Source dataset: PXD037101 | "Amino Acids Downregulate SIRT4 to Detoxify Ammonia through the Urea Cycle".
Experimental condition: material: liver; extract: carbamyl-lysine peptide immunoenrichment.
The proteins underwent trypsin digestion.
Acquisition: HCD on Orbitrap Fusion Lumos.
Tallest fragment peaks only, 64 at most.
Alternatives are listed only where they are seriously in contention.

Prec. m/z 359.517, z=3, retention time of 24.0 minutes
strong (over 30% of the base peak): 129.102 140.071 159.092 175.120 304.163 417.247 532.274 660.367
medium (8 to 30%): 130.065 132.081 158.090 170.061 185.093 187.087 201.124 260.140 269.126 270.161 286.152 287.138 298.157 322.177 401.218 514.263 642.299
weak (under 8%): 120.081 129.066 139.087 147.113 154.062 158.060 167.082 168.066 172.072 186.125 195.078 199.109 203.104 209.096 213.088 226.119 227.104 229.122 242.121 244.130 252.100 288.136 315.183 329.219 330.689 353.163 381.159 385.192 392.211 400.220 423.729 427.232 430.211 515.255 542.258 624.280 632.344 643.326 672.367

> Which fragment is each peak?
175.12 = y1+ +R; 304.16 = y2+ +E; 417.25 = y3+ +I; 532.27 = y4+ +D; 660.37 = y5+ +K; 330.69 = y5++; 423.73 = y6++ +W; 158.09 = y1-NH3+; 286.15 = y2-H2O+; 287.14 = y2-NH3+; 400.22 = y3-NH3+; 514.26 = y4-H2O+; 322.18 = y5-NH3++; 213.09 = b2-H2O+; 203.10 = a2+; 244.13 = int. KD; 260.14 = int. TW-CO; 288.14 = int. TW; 315.18 = int. WK; 430.21 = int. WKD; 159.09 = W immonium

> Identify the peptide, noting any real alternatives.
ETWKDIER (very strong, 99%)

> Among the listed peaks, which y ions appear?
y1, y2, y3, y4, y5 and y6.

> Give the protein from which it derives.
Thiol S-methyltransferase TMT1B (Tmt1b, Q9DD20), residues 207 to 214.

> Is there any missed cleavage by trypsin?
Yes, 1: after K4.